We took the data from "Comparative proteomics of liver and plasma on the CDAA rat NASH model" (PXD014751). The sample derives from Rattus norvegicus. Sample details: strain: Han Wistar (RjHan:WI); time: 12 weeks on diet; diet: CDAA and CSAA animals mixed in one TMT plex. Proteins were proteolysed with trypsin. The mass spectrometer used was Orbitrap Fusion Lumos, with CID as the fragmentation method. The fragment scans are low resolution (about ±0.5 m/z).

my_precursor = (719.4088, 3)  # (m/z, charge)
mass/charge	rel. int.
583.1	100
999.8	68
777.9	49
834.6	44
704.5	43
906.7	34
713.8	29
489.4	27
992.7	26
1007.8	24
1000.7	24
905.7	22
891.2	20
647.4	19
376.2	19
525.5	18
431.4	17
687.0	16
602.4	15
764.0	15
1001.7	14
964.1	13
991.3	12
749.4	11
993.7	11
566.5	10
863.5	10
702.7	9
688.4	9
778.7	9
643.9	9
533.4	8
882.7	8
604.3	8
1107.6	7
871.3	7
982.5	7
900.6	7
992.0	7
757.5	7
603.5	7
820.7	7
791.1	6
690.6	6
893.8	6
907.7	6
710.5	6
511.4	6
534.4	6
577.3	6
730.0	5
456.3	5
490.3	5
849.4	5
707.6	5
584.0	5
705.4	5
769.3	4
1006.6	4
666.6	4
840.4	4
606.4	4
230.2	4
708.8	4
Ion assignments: 376.2 (y_1 +K[TMT6plex]) | 489.4 (y_2 +L) | 602.4 (y_3 +I) | 749.4 (y_4 +F) | 863.5 (y_5 +N) | 992.7 (y_6 +E) | 1107.6 (y_7 +D) | 871.3 (y_10(2+) +K[TMT6plex]FE) | 525.5 (b_5(2+)) | 583.1 (b_6(2+) +D) | 647.4 (b_7(2+) +E) | 704.5 (b_8(2+) +N) | 777.9 (b_9(2+) +F) | 834.6 (b_10(2+) +I) | 891.2 (b_11(2+) +L) | 713.8 (parent-H2O(3+)) | 490.3 (y_2 isotope) | 603.5 (y_3 isotope) | 993.7 (y_6 isotope)
Assignment: [TMT6plex]-GEK[TMT6plex]FEDENFILK[TMT6plex]
Posterior probability: 99%
PTMs: a TMT 6/10/11-plex tag on the N-terminus, a TMT 6/10/11-plex tag on K3 and a TMT 6/10/11-plex tag on K12 | Elemental formula: C91[13C]12H161N18[15N]3O28 | Calculated monoisotopic mass: 2155.2134 Da | Mass error: -4.1 ppm | Matched intensity: 50% | Bond coverage: 8 of 11 | Measured neutral mass: 2155.205 Da | Specificity: one end was not made by the enzyme | Order not fixed by the main ion series: G1-E2, K3-E5